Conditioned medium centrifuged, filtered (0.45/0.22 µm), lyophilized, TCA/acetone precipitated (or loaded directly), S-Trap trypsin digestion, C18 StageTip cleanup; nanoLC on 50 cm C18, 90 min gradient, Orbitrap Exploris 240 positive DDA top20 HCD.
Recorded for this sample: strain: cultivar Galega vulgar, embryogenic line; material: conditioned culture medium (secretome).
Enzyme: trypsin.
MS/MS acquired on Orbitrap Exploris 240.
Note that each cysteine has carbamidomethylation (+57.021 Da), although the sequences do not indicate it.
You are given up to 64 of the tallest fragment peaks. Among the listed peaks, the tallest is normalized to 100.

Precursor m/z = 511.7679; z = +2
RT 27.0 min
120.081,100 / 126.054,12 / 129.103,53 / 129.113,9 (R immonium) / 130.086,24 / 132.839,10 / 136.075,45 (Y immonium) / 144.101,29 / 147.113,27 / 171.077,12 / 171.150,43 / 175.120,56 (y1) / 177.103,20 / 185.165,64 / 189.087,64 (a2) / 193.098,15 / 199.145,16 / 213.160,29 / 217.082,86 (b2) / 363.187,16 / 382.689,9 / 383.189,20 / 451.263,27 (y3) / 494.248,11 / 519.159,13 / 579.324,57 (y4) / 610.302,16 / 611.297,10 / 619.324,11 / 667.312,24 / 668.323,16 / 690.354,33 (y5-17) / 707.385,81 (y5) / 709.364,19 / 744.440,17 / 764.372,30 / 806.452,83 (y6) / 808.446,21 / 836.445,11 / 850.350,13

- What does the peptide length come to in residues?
  It has 8 residues.

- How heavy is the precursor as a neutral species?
  1021.521 Da [(m/z − 1.00728) × 2].

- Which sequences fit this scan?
  SEVQQYLR
Conf.: 0.99
Competing matches: none

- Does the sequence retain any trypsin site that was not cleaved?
  No missed cleavages.